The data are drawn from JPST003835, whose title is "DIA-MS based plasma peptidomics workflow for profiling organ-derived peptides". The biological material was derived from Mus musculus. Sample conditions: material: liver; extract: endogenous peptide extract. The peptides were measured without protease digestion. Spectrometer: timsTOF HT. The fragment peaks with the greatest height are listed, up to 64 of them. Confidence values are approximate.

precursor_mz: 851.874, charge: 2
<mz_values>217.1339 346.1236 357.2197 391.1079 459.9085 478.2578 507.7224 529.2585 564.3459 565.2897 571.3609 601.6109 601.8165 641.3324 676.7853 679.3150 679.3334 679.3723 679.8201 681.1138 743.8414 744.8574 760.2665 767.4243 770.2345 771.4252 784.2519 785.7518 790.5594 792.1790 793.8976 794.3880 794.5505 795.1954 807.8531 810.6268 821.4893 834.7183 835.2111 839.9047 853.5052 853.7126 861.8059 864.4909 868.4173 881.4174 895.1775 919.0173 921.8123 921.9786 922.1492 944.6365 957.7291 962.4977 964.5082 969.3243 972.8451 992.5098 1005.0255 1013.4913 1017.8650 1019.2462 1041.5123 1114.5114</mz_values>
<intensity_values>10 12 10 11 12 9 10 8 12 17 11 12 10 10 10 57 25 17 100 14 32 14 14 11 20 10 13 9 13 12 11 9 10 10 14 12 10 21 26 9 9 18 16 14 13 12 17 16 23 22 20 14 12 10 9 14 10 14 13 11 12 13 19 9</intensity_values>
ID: SEEPFDFGTQSTTEK - 0.90
Formula: C73H107N17O30
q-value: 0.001
Source protein: Atypical kinase COQ8A, mitochondrial (Coq8a, Q60936)
Position in protein: 569-583
Organism: Mus musculus
Observed mass: 1701.733 Da
Order taken from the database: S1-E2, P4-G8, T9-Q10, T12-K15
Assignments: 478.26 (y4), 565.29 (y5), 794.39 (y7), 679.32 (y12++), 743.84 (y13++), 346.12 (b3)